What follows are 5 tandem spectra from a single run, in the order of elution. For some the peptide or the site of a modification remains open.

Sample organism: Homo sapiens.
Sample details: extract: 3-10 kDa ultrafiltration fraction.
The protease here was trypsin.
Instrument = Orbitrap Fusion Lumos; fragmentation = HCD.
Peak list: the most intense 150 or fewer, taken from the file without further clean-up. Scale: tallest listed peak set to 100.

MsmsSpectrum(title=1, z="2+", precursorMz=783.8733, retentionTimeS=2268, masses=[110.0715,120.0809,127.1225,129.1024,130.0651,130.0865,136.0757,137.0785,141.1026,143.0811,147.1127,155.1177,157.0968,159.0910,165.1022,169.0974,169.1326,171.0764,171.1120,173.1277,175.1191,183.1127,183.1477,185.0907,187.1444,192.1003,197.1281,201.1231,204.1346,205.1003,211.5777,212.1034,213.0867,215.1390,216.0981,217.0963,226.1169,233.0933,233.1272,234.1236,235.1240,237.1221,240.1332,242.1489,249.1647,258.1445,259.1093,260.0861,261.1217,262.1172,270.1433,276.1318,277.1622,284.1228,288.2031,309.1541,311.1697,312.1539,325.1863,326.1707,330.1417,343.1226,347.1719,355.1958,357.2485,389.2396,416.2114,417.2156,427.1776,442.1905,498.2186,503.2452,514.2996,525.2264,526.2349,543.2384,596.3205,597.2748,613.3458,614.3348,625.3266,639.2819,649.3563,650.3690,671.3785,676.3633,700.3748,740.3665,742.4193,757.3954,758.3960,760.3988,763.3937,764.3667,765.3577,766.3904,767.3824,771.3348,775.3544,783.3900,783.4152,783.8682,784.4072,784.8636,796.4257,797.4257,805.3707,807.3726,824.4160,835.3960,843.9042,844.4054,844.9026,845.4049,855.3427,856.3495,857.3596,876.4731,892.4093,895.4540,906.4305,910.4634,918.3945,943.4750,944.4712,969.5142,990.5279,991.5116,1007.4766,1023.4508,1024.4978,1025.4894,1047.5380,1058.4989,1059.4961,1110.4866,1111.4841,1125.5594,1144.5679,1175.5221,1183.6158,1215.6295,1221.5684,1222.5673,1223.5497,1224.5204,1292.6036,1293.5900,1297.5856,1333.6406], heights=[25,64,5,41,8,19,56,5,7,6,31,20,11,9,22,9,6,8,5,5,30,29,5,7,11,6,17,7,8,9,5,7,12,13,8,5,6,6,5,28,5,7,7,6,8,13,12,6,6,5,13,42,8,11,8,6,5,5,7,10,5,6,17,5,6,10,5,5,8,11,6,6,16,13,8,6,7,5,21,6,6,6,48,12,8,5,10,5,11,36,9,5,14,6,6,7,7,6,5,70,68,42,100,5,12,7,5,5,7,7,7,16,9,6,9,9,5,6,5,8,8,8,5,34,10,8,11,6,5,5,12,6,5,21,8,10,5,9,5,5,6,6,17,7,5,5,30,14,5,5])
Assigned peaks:
147.1127,y(1)
389.2396,y(3)
649.3563,y(5)
796.4257,y(6)
910.4634,y(7)
1024.4978,y(8)
1125.5594,y(9)
1297.5856,y(11)
183.1127,b(2)
270.1433,b(3)
442.1905,b(5)
543.2384,b(6)
771.3348,b(8)
918.3945,b(9)
129.1024,y(1)-H2O
130.0865,y(1)-NH3
258.1445,y(2)-H2O
1007.4766,y(8)-NH3
1223.5497,y(10)-NH3
165.1022,b(2)-H2O
309.1541,b(4)-H2O
525.2264,b(6)-H2O
639.2819,b(7)-H2O
155.1177,a(2)
242.1489,a(3)
775.3544,p-NH3 2+
260.0861,int(SGD)
330.1417,int(TNN)
120.0809,F immonium
136.0757,Y immonium
137.0785,Y immonium 13C
526.2349,b(6)-H2O 13C
797.4257,y(6) 13C
Proposed peptides:
- (+26)-VGSGDTNNFPYLEK (90%)
Bonds covered: 9 of 13
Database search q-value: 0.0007
Protein's organism: Homo sapiens
Precursor neutral mass: 1565.732 Da

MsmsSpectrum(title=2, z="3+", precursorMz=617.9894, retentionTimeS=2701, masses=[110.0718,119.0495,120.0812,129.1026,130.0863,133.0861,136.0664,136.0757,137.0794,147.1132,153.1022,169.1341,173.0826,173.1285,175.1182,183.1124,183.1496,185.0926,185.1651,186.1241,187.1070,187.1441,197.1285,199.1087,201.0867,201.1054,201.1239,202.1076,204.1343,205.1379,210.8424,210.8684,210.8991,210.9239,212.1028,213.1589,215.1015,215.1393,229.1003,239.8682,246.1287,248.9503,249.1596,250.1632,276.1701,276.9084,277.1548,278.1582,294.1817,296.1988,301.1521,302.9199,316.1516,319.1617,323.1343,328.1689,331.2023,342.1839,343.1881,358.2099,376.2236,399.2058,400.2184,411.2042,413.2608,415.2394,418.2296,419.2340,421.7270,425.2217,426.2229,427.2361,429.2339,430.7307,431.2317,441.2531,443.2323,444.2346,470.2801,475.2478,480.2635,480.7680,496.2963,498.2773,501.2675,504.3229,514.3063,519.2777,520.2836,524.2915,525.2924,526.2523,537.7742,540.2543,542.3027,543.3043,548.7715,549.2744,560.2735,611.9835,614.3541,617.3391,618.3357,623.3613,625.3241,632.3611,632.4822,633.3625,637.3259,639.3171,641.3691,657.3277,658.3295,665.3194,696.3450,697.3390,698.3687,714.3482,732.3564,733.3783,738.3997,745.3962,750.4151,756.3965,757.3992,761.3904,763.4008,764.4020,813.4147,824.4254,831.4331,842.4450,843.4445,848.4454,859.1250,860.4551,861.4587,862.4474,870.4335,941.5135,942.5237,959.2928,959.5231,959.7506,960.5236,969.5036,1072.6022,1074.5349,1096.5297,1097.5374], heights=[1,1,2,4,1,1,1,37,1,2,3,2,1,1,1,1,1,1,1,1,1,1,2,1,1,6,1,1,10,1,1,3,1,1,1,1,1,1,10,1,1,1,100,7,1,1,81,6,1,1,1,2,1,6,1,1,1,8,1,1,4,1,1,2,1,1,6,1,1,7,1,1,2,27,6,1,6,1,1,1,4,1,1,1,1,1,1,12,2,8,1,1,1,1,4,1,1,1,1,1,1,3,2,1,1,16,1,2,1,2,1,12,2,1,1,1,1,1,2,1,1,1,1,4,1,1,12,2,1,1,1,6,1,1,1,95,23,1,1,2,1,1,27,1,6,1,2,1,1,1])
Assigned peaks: none made
Proposed peptides: not identified
Precursor neutral mass: 1850.946 Da

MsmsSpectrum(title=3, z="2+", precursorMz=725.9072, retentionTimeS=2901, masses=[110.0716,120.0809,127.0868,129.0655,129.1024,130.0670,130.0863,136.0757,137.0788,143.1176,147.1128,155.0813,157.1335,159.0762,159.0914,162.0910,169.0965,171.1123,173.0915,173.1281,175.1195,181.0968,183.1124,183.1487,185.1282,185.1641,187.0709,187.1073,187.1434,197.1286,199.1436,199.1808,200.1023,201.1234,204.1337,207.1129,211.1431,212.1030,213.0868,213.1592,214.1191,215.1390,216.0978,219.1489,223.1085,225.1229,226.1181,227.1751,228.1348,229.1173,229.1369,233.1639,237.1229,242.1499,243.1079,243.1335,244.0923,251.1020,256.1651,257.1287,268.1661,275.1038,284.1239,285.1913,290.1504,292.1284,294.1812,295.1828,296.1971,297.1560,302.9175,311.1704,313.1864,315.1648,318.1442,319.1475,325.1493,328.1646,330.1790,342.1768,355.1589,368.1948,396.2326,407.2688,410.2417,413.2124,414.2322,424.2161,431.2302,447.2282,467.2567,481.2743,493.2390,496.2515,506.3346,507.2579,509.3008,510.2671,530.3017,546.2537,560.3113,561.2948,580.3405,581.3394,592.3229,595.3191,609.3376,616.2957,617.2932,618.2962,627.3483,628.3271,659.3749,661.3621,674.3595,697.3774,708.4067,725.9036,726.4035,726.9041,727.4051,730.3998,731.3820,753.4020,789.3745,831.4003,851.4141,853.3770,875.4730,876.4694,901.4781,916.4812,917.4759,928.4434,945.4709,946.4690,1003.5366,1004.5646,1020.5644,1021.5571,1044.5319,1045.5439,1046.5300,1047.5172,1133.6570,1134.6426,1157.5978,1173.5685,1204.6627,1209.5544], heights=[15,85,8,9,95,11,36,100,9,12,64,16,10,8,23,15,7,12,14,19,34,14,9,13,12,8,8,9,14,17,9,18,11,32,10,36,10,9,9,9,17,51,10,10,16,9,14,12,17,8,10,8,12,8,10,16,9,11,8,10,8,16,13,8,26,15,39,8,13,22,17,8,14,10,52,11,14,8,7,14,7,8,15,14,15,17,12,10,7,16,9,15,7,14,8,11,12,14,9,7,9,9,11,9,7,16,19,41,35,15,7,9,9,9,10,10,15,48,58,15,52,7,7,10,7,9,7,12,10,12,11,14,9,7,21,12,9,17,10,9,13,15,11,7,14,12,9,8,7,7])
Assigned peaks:
147.1128,y(1)
294.1812,y(2)
407.2688,y(3)
506.3346,y(4)
1020.5644,y(9)
1133.6570,y(10)
318.1442,b(2)
431.2302,b(3)
546.2537,b(4)
674.3595,b(5)
789.3745,b(6)
945.4709,b(8)
1044.5319,b(9)
1157.5978,b(10)
129.1024,y(1)-H2O
130.0863,y(1)-NH3
1003.5366,y(9)-NH3
413.2124,b(3)-H2O
928.4434,b(8)-NH3
162.0910,a(1)
290.1504,a(2)
917.4759,a(8)
725.9036,p 2+
256.1651,int(GVV)
120.0809,F immonium
136.0757,Y immonium
137.0788,Y immonium 13C
295.1828,y(2) 13C
319.1475,b(2) 13C
726.4035,p 2+ 13C
726.9041,p 2+ 13C2
946.4690,b(8) 13C
1045.5439,b(9) 13C
Proposed peptides:
- (+26)-YQLDKDGVVLFK (90%)
Bonds covered: 9 of 11
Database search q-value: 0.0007
Protein's organism: Homo sapiens
Precursor neutral mass: 1449.800 Da

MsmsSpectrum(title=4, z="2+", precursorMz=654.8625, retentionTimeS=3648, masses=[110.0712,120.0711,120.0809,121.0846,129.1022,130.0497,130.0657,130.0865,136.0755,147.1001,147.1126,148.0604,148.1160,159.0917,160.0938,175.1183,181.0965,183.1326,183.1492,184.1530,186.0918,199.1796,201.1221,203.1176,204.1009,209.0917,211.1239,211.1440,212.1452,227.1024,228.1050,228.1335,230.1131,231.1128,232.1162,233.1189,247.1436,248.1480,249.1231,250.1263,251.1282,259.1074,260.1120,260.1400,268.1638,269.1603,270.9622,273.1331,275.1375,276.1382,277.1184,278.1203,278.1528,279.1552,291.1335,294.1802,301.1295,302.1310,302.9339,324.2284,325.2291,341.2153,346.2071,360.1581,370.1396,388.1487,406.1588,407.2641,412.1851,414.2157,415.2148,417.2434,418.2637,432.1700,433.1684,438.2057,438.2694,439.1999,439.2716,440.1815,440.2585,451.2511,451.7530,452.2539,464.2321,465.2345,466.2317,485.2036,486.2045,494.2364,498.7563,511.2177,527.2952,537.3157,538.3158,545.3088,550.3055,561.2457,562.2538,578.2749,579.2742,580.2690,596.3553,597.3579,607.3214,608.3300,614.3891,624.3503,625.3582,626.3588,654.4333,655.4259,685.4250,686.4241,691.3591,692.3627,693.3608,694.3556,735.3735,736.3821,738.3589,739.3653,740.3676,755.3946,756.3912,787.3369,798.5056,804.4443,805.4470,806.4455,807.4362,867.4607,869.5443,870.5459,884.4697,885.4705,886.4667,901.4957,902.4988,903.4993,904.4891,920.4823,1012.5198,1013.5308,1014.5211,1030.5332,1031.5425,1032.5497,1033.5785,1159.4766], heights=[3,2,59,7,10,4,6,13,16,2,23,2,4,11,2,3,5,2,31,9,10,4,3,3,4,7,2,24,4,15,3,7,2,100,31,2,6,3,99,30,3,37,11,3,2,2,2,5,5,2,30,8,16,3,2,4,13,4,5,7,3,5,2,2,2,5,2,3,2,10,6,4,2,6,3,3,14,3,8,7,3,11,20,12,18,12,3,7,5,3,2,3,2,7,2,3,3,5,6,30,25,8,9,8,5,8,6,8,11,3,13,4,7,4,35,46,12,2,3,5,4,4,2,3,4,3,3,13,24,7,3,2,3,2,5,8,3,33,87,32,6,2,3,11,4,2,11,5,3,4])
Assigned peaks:
147.1126,y(1)
418.2637,y(4)
614.3891,y(6)
685.4250,y(7)
798.5056,y(8)
869.5443,y(9)
130.0497,b(1)
277.1184,b(2)
440.1815,b(3)
511.2177,b(4)
129.1022,y(1)-H2O
130.0865,y(1)-NH3
259.1074,b(2)-H2O
249.1231,a(2)
412.1851,a(3)
268.1638,int(APV)
120.0809,F immonium
136.0755,Y immonium
121.0846,F immonium 13C
148.1160,y(1) 13C
250.1263,a(2) 13C
251.1282,a(2) 13C2
260.1120,b(2)-H2O 13C
278.1203,b(2) 13C
686.4241,y(7) 13C
870.5459,y(9) 13C
Proposed peptides:
- (fo)-TFYALAPVATVK (70%)
- something else (30%)
Precursor neutral mass: 1307.710 Da

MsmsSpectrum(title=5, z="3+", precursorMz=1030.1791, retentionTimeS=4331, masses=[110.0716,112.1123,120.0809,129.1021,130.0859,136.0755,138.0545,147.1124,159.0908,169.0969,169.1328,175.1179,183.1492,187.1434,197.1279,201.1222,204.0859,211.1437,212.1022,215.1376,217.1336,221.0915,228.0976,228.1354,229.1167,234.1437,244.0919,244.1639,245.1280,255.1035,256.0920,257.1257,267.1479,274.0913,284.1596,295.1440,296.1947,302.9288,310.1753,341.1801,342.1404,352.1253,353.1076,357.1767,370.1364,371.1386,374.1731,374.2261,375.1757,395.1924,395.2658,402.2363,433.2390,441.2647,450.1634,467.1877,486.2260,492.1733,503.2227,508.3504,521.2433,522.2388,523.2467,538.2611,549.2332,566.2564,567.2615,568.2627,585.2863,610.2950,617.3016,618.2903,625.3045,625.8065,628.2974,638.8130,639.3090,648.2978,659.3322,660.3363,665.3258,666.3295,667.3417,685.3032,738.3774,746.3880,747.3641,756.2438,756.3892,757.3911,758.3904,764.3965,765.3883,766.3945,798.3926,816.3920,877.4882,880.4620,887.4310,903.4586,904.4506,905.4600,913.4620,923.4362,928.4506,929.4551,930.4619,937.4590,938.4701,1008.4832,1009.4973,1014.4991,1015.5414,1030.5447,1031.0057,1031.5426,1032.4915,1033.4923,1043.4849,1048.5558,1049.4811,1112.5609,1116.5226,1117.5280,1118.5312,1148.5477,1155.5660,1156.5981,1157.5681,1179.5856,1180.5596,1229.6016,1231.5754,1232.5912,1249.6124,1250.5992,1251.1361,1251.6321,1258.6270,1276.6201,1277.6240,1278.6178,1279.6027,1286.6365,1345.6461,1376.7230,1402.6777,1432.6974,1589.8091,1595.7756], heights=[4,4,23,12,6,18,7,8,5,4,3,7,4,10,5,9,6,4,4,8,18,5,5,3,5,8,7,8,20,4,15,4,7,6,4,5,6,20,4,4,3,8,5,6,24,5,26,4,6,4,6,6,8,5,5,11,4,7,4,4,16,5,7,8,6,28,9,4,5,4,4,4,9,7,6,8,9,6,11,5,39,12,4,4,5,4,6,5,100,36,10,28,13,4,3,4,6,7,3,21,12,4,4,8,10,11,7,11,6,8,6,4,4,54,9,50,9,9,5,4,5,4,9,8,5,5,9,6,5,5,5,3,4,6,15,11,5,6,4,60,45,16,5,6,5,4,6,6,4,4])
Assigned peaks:
147.1124,y(1)
234.1437,y(2)
433.2390,y(4)
659.3322,y(6)
756.3892,y(7)
903.4586,y(8)
1032.4915,y(9)
1179.5856,y(10)
1276.6201,y(11)
638.8130,y(11) 2+
1432.6974,y(13)
1595.7756,y(14)
798.3926,y(14) 2+
256.0920,b(2)
370.1364,b(3)
467.1877,b(4)
566.2564,b(5)
665.3258,b(6)
764.3965,b(7)
877.4882,b(8)
1249.6124,b(11)
129.1021,y(1)-H2O
130.0859,y(1)-NH3
738.3774,y(7)-H2O
1014.4991,y(9)-H2O
1258.6270,y(11)-H2O
352.1253,b(3)-H2O
353.1076,b(3)-NH3
450.1634,b(4)-NH3
549.2332,b(5)-NH3
648.2978,b(6)-NH3
746.3880,b(7)-H2O
747.3641,b(7)-NH3
1231.5754,b(11)-H2O
1232.5912,b(11)-NH3
1345.6461,b(12)-NH3
228.0976,a(2)
342.1404,a(3)
538.2611,a(5)
169.1328,int(PV-CO)
197.1279,int(PV)
212.1022,int(NP)
217.1336,int(PF-CO)
221.0915,int(YG)
244.0919,int(EN)
245.1280,int(PF)
296.1947,int(PVV)
357.1767,int(LEN)
374.1731,int(ELM)
395.1924,int(PPEA)
395.2658,int(PVVV)
508.3504,int(PVVVL)
523.2467,int(PPEAQ)
618.2903,int(PFEFP)
120.0809,F immonium
136.0755,Y immonium
371.1386,b(3) 13C
375.1757,int(ELM) 13C
567.2615,b(5) 13C
568.2627,b(5) 13C2
639.3090,y(11) 2+ 13C
660.3363,y(6) 13C
666.3295,b(6) 13C
757.3911,y(7) 13C
758.3904,y(7) 13C2
1033.4923,y(9) 13C
1277.6240,y(11) 13C
1278.6178,y(11) 13C2
Proposed peptides:
- (+26)-DNNPVVVLENELMYGVPFEFPPEAQSK (65%)
- something else (35%)
Precursor neutral mass: 3087.515 Da